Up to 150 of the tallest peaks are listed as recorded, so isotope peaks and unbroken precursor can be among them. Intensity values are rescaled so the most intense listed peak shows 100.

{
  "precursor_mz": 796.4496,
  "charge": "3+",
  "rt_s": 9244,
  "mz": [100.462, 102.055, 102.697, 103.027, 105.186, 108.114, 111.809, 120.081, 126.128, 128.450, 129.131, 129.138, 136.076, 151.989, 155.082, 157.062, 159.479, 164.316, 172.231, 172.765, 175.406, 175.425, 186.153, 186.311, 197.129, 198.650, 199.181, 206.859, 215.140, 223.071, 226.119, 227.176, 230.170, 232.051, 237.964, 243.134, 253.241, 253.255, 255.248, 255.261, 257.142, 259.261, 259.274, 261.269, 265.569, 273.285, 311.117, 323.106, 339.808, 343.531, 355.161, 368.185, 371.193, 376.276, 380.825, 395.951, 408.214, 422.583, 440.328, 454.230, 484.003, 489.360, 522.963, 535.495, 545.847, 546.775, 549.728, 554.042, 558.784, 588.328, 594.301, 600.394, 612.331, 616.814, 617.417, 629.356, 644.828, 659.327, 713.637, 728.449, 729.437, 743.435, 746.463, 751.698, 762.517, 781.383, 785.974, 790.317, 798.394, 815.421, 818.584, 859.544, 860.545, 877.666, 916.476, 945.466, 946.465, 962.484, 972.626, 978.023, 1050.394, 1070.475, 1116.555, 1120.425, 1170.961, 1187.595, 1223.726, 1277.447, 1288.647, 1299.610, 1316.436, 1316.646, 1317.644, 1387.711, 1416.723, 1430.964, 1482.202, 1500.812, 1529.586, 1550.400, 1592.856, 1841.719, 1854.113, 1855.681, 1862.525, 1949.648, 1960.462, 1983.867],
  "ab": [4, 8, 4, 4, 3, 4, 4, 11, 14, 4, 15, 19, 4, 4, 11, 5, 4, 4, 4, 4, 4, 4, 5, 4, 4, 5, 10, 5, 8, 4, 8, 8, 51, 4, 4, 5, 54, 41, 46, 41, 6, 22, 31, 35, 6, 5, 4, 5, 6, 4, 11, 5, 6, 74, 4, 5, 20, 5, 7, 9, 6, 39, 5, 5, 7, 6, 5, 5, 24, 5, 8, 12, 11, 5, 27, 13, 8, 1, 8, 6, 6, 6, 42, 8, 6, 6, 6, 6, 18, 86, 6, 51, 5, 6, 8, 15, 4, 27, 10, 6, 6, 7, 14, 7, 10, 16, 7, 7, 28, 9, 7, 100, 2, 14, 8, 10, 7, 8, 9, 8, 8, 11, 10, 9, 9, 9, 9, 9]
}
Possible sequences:
1. [TMT6plex]-RQDADFPGAEVILEQIK[TMT6plex] 99%
Chemical formula: C101[13C]8H177N25[15N]2O32
Calculated monoisotopic mass: 2386.3262 Da
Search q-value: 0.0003
Fragment assignments: b10+ (1316.646), b5+ (815.421), y1+ (376.276), y5+ (859.544), tag ion (230.170), y4+ (746.463), y2+ (489.360), a10+ (1288.647), b6+ (962.484), y3+ (617.417), b8++ (558.784), b5++ (408.214), reporter (129.138), b5-NH3+ (798.394), b9+ (1187.595), reporter (129.131), b6-NH3+ (945.466), b8+ (1116.555), reporter (126.128), b3+ (629.356), y3-NH3+ (600.394), Imm-F (120.081), int PG (155.082), b3-NH3+ (612.331), int PGAE (355.161), int IL-CO (199.181), y6+ (972.626), int PGAEV (454.230), b10-NH3+ (1299.610), int IL (227.176), int PGA (226.119), b9++ (594.301), Imm-E (102.055), int LE-CO (215.140), int LEQ (371.193), y4-NH3+ (729.437), y4-H2O+ (728.449), y5+ isotope (860.545), int LE (243.134), b6-NH3+ isotope (946.465), b10+ isotope (1317.644)

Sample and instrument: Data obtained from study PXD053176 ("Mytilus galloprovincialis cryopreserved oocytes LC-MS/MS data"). Organism(s): Mytilus galloprovincialis. The sample: material: oocytes; multiplexed conditions: seawater control, DMSO 1.5 M, ethylene glycol 1.5 M, each cryoprotectant with flash freezing or monitored slow freezing; fraction: 4. Protease: trypsin. Measurements were performed with LTQ Orbitrap Elite as the instrument.